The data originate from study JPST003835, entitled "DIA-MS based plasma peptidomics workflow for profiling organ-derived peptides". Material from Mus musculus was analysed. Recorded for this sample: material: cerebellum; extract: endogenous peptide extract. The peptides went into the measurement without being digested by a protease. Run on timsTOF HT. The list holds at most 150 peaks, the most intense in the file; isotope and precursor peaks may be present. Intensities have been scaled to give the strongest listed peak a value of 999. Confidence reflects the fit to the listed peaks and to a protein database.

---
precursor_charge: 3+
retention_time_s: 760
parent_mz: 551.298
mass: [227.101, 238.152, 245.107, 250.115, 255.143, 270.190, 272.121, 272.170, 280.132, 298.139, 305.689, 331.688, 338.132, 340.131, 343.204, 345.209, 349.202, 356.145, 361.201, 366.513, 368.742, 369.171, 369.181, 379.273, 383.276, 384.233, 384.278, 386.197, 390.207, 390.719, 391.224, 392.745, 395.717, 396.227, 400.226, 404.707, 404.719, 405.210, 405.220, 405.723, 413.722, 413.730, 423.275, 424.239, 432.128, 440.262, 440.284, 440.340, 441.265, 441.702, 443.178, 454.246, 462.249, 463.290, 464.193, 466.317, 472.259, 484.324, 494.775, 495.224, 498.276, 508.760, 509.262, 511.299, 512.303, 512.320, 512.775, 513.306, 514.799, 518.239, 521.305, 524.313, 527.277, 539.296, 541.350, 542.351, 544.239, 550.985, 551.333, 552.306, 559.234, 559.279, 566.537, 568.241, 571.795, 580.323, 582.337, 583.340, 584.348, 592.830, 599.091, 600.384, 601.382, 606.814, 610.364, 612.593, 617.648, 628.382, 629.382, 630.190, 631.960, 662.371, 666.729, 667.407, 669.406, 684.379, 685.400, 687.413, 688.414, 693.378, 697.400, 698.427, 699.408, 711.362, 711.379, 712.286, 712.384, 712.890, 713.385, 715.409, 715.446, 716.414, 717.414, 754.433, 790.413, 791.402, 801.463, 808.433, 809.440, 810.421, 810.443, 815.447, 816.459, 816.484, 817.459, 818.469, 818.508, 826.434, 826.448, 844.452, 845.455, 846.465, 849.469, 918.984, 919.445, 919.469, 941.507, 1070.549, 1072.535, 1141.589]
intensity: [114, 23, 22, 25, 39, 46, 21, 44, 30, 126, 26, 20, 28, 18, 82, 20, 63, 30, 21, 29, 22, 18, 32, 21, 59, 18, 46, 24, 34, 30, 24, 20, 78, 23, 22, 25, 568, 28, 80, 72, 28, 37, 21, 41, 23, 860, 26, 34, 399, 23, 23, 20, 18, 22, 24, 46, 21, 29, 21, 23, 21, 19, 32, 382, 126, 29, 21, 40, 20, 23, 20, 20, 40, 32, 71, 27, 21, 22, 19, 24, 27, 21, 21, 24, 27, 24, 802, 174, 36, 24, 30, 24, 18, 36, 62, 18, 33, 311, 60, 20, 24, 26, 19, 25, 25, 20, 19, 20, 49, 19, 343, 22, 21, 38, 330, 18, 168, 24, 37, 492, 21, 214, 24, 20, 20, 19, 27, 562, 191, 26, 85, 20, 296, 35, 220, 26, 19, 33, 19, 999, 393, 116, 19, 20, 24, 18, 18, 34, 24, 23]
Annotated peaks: 272.17 is y2 +PR, 440.26 is y4 +PA, 511.30 is y5 +A, 582.34 is y6 +A, 711.38 is y7 +E, 808.43 is y8 +P, 404.72 is y8^2+, 270.19 is b2 +RI, 383.28 is b3 +L, 484.32 is b4 +T, 541.35 is b5 +G, 628.38 is b6 +S, 715.41 is b7 +S, 844.45 is b8 +E, 941.51 is b9 +P, 1070.55 is b10 +E, 1141.59 is b11 +A, 606.81 is b12^2+ +A, 255.14 is y2-NH3, 790.41 is y8-H2O, 791.40 is y8-NH3, 395.72 is y8-H2O^2+, 919.47 is y9-H2O, 466.32 is b4-H2O, 524.31 is b5-NH3, 610.36 is b6-H2O, 305.69 is b6-H2O^2+, 697.40 is b7-H2O, 349.20 is b7-H2O^2+, 826.43 is b8-H2O, 413.72 is b8-H2O^2+, 462.25 is b9-H2O^2+, 600.38 is a6, 687.41 is a7, 816.46 is a8, 826.45 is p^2+, 227.10 is internal EP, 298.14 is internal PEA, 338.13 is internal EPE-H2O, 356.15 is internal EPE, 443.18 is internal SEPE, 405.22 is y8^2+ M+1, 405.72 is y8^2+ M+2, 441.27 is y4 M+1, 512.30 is y5 M+1, 513.31 is y5 M+2, 542.35 is b5 M+1, 583.34 is y6 M+1, 584.35 is y6 M+2, 601.38 is a6 M+1, 629.38 is b6 M+1, 712.38 is y7 M+1, 713.39 is y7 M+2, 716.41 is b7 M+1, 717.41 is b7 M+2, 809.44 is y8 M+1, 810.44 is y8 M+2, 817.46 is a8 M+1, 818.47 is a8 M+2, 845.46 is b8 M+1, 846.47 is b8 M+2
ID: RILTGSSEPEAAPAPR
Posterior probability: 99%
Modified residues: none
Calculated mass: 1650.8689 Da
Bond coverage: 12 of 15
Measured neutral mass: 1650.872 Da
Order not fixed by the main ion series: R1-I2, P13-A14, P15-R16